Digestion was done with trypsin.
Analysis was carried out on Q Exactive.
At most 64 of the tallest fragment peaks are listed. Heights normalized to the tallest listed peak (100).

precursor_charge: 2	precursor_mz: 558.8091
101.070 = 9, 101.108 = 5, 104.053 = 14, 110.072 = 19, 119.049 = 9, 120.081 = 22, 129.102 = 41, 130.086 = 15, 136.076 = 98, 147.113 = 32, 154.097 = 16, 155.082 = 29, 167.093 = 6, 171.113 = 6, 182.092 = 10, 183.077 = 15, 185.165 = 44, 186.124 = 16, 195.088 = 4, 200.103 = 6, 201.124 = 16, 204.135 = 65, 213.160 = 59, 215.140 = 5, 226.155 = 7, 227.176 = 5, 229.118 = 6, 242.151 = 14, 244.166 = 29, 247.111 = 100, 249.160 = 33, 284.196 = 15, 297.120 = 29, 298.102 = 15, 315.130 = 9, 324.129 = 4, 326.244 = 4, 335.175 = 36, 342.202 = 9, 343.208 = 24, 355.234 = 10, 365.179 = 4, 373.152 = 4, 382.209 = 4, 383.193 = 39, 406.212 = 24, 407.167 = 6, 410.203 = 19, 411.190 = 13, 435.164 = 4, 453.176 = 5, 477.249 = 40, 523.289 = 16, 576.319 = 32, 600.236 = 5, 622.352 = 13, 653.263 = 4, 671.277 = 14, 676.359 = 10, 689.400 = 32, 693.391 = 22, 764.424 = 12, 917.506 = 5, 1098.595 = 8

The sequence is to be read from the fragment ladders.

In neutral form, the 2+ precursor at m/z 558.8091 has a mass of 1115.604 Da.

y series (read from the C-terminus; start 19.018, water plus a proton):
y1 147.113: +128.095 = K
y2 204.135: +57.022 = G
y3 335.175: +131.040 = M
y4 406.212: +71.037 = A
y5 477.249: +71.037 = A
y6 576.319: +99.070 = V
y7 689.400: +113.081 = L/I
y9 917.506: +228.106 = a gap consistent with D + L/I, or E + V, or M + P
Difference between MH+ and the last y ion: 199.10 = a gap consistent with A + Q

b series, read from the N-terminus, starting from a proton (1.007):
b2 200.103: +199.096 = a gap consistent with A + Q
b3 315.130: +115.027 = D

Across the two ladders, b 315.130 to the complement of y 689.400: 113.09 = L/I

The steps fix [199.096 Da]DLLVAAMGK, where a mass stands for residues that they leave open. L stands for leucine or isoleucine, which have the same mass.

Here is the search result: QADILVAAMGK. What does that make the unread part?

Gap 199.096 -> QA (199.096)
The peptide's calculated mass is 1115.601 Da.

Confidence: 0.99
Annotated peaks: 147.11: y1, 204.14: y2, 335.18: y3, 406.21: y4, 477.25: y5, 576.32: y6, 689.40: y7, 917.51: y9, 200.10: b2, 315.13: b3, 129.10: y1-H2O, 130.09: y1-NH3, 186.12: y2-H2O, 182.09: b2-H2O, 183.08: b2-NH3, 297.12: b3-H2O, 298.10: b3-NH3, 410.20: b4-H2O, 411.19: b4-NH3, 523.29: b5-H2O, 622.35: b6-H2O, 693.39: b7-H2O, 764.42: b8-H2O, 101.07: a1, 242.15: internal-VAA, 284.20: internal-LVA, 326.24: internal-ILV, 342.20: internal-DIL, 355.23: internal-LVAA, 101.11: K immonium, 104.05: M immonium